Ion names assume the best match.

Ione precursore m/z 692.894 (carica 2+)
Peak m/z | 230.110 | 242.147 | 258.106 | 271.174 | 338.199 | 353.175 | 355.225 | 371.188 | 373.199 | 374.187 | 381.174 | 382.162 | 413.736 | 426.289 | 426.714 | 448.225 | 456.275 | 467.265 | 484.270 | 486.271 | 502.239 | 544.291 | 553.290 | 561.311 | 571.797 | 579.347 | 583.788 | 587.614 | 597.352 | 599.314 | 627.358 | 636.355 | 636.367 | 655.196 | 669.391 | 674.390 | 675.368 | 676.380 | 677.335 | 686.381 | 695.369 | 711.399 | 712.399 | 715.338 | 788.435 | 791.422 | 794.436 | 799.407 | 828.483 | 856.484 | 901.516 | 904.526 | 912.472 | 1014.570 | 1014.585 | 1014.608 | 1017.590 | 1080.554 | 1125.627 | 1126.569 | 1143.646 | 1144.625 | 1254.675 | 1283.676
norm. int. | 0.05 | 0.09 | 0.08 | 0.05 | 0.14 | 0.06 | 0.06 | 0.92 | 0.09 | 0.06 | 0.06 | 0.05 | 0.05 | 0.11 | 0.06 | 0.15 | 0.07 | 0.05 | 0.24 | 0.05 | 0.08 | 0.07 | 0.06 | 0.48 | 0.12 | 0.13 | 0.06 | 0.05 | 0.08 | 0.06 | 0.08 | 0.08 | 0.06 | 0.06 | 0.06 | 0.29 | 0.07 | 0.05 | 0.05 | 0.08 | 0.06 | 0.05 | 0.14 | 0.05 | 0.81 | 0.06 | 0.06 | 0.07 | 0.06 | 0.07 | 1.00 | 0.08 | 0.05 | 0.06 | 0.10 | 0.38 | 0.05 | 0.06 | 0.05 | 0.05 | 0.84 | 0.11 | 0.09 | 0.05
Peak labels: 230.110 -> internal QE-CO; 242.147 -> b2; 258.106 -> internal QE; 271.174 -> y2-NH3; 353.175 -> b3-H2O; 371.188 -> b3; 448.225 -> y3; 456.275 -> a4; 484.270 -> b4; 544.291 -> y4-NH3; 561.311 -> y4; 579.347 -> b5-H2O; 597.352 -> b5; 627.358 -> y10-H2O²⁺; 636.355 -> y10²⁺; 674.390 -> y5; 711.399 -> b6; 788.435 -> y6; 901.516 -> y7; 1014.608 -> y8; 1080.554 -> b9-NH3; 1125.627 -> y9-H2O; 1143.646 -> y9; 1254.675 -> y10-NH3
Proposed peptide: LQEILNLLC[Carbamidomethyl]IR
Probability correct: 99%
Calculated mass: 1383.7908 Da | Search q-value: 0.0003

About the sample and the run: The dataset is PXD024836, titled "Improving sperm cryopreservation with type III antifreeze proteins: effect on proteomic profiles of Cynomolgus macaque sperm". Conditions of this sample: organism: Macaca fascicularis; material: sperm. Cleaved with trypsin. Recorded on timsTOF Pro.